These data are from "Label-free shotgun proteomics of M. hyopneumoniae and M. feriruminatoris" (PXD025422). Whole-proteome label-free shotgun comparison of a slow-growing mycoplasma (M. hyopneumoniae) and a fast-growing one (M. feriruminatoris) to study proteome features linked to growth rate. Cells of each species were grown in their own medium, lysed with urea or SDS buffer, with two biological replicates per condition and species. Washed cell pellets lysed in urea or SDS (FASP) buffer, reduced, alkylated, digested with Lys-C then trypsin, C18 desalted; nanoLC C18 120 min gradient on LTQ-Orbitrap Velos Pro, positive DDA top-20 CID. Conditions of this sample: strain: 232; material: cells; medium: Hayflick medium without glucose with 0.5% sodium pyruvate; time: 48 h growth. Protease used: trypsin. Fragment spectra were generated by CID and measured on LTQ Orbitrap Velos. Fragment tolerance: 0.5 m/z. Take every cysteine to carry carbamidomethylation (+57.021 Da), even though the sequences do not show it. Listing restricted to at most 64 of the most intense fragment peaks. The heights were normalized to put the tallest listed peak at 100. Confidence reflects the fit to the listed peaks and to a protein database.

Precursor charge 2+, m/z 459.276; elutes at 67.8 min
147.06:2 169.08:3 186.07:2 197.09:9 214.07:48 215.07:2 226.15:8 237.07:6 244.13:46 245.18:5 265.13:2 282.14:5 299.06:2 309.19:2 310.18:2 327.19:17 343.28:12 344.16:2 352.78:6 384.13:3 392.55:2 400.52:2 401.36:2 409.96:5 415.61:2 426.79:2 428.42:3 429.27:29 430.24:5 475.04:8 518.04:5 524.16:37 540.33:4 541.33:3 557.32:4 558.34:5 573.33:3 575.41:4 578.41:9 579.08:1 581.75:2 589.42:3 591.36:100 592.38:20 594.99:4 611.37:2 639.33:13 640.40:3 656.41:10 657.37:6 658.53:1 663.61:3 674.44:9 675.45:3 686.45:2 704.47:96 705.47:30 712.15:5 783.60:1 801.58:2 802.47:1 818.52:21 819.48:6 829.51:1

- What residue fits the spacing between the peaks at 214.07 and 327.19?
  Gap: 113.12 | Match: leucine or isoleucine (L/I) | Residue mass: 113.08

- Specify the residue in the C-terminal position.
  Lysine [K].

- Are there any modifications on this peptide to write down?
  No, none.

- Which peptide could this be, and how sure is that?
  VNIFTVPK
Estimated confidence: very high, 99%

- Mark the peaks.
  197.09 b2-NH3 | 214.07 b2 | 226.15 y2-H2O | 244.13 y2 | 327.19 b3 | 343.28 y3 | 352.78 y6++ | 409.96 y7++ | 557.32 b5-H2O | 558.34 b5-NH3 | 573.33 y5-H2O | 575.41 b5 | 591.36 y5 | 592.38 y5 isotope | 656.41 b6-H2O | 674.44 b6 | 675.45 b6 isotope | 704.47 y6 | 705.47 y6 isotope | 818.52 y7 | 819.48 y7 isotope